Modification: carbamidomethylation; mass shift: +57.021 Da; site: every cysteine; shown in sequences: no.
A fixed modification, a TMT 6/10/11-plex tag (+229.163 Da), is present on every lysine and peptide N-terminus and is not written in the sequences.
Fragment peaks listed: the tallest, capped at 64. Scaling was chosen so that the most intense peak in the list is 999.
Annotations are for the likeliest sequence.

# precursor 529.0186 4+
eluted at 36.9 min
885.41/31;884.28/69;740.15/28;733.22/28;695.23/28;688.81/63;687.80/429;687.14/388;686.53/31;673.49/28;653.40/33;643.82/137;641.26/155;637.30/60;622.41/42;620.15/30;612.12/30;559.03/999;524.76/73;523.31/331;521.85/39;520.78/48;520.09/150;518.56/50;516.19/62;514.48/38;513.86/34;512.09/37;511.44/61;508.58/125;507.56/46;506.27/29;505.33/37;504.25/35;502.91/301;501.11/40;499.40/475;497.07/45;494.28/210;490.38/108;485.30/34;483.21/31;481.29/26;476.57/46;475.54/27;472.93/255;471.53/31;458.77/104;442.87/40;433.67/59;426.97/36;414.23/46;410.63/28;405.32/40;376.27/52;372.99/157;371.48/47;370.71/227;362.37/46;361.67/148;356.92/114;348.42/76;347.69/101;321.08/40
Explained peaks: y4 (520.09); y9 2+ (559.03); y9 3+ (372.99); y11 2+ +GL (643.82); y12 2+ +S (687.80); y12 3+ (458.77); b3 +YM[+15.9949]T (641.26); b4 2+ +V (370.71); b6 +SG (884.28); b7 2+ +L (499.40); b6 M+1 (885.41)
Suggested sequence: YM[+15.9949]TVSGLPEPCIHHAR - high, 90%
Mods: oxidation on M2; Formula: C89[13C]4H146N25[15N]O26S2; Calculated mass: 2112.0448 Da; Cleavages seen: 6 of 15; Taxon: Mus musculus; Stretches of unproven order: Y1-T3, P8-I12, H13-R16

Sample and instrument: This sample is of Mus musculus origin. Cleaved with trypsin. The technique used to fragment the peptides was CID. The fragment scans are low resolution (about ±0.5 m/z).